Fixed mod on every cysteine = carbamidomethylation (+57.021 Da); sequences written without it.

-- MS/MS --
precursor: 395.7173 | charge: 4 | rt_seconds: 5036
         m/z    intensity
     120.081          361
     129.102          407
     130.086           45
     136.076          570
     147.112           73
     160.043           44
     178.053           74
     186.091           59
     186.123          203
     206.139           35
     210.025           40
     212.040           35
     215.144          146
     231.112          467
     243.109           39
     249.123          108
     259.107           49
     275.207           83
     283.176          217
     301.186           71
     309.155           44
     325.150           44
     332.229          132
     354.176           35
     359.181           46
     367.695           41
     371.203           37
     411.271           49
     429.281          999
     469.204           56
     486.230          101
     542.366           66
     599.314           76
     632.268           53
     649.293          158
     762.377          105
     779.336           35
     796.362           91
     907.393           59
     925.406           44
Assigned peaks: immonium F = 120.081, y1-18 = 129.102, y1-17 = 130.086, immonium Y = 136.076, y1 = 147.112, int KG = 186.123, y4(2+) = 215.144, int GGQ = 243.109, a2 = 249.123, b2-18 = 259.107, y2 = 275.207, int PGK = 283.176, y3 = 332.229, int KGGQ = 371.203, y4-18 = 411.271, y4 = 429.281, y5 = 542.366, b7-18 = 779.336, b8-18 = 907.393, b8 = 925.406
First choice: EFYDKGGQILPGKK [90%]
Mods: none
Formula: C73H114N18O21
Calculated mass: 1578.8406 Da
Precursor error: -0.3 ppm
Explained intensity: 69%
Cleavages seen: 6 of 13
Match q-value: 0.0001
Source protein: RNA polymerase II transcriptional coactivator (Ssb-c31a, Q9VLR5)
Location: 72-85
Precursor neutral mass: 1578.840 Da
Residues whose order the peaks leave open: E1-Q8

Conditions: Source organism: Drosophila melanogaster. Recorded for this sample: material: whole adult flies; extract: anti-GFP immunoprecipitate. Proteolytic enzyme: trypsin. Data were collected on Q Exactive.